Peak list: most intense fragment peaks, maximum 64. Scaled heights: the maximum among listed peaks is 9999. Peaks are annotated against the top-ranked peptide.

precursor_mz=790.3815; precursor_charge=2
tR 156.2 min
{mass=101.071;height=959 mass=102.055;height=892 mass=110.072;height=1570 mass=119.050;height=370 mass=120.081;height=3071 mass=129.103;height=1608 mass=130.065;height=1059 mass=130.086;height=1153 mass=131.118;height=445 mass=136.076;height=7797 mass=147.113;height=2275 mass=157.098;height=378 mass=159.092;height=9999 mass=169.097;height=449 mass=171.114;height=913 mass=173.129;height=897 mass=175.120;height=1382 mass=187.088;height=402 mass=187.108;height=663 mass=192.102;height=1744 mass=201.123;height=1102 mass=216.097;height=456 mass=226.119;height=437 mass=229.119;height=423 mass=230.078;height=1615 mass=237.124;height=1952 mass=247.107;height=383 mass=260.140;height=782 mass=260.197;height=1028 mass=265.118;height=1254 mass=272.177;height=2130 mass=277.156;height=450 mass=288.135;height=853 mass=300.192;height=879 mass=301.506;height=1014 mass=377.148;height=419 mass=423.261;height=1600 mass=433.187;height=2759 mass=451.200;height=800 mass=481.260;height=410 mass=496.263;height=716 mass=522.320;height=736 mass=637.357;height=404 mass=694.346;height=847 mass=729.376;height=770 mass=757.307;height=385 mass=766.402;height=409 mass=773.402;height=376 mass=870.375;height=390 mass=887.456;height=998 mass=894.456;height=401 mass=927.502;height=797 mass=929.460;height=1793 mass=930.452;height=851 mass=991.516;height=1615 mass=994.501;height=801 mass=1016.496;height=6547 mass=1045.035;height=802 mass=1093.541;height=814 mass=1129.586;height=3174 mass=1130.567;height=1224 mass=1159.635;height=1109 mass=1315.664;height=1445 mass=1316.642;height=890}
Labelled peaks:
147.11,y1
260.20,y2
423.26,y3
637.36,y5
766.40,y6
929.46,y7
1016.50,y8
1129.59,y9
1315.66,y10
265.12,b2
451.20,b3
129.10,y1-H2O
130.09,y1-NH3
247.11,b2-H2O
433.19,b3-H2O
237.12,a2
173.13,int(LS-CO)
201.12,int(LS)
260.14,int(TW-CO)
277.16,int(YI)
288.14,int(TW)
102.06,E immonium
136.08,Y immonium
159.09,W immonium
Candidate sequences:
- YTWLSYEDVYIK (very likely)
Elemental formula: C77H106N14O22
Calculated mass: 1578.7606 Da
Precursor error: -7.7 ppm
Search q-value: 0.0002
Protein: long-chain-fatty-acid--CoA ligase (ACSL3, A0A8V1A6E8)
Precursor neutral mass: 1578.748 Da

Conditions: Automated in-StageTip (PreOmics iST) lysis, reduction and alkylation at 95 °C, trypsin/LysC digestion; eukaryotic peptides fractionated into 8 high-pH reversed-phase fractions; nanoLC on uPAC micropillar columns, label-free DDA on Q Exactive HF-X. Experimental condition: organism: Gallus gallus; fraction: high-pH fraction 7. Cleaved with trypsin. The fragmentation method was HCD.